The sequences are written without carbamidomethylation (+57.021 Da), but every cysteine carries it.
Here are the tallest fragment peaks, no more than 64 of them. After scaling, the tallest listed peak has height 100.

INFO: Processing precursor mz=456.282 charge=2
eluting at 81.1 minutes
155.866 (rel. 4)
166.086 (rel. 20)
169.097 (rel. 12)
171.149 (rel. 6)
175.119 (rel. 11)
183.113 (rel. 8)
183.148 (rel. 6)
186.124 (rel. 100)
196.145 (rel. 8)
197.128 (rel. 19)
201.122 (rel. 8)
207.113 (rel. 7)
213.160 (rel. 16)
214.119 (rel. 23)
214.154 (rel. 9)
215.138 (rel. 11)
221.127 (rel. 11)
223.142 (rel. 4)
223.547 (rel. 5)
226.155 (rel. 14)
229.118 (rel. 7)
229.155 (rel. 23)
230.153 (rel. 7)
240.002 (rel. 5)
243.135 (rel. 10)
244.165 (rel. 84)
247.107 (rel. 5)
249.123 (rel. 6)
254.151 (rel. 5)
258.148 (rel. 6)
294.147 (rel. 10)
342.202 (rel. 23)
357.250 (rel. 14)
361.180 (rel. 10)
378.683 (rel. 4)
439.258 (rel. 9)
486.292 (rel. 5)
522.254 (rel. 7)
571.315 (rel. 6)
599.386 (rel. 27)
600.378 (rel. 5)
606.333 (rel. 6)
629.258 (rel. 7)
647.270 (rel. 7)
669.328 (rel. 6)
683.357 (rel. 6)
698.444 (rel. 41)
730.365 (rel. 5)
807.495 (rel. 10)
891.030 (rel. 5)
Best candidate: NVVLEIPK - 99%
Mods: none; Monoisotopic mass: 910.5488 Da; Matched intensity: 51%; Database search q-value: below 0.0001; Observed mass: 910.549 Da
Assigned peaks: 186.124 = a2+ | 244.165 = y2+ | 698.444 = y6+ | 342.202 = VLE internal | 214.119 = b2+ | 213.160 = VL internal | 357.250 = y3+ | 226.155 = y2-H2O+ | 215.138 = LE-CO internal | 243.135 = LE internal | 486.292 = y4+

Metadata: Sample species: Aquifex aeolicus. The sample: strain: VF5; material: cells; medium: SME mineral medium with thiosulfate under H2/CO2; time: late exponential phase; extract: total protein extract (5% SDS), S-Trap digestion. Proteins were subjected to digestion with trypsin. Which instrument and fragmentation? Q Exactive and HCD.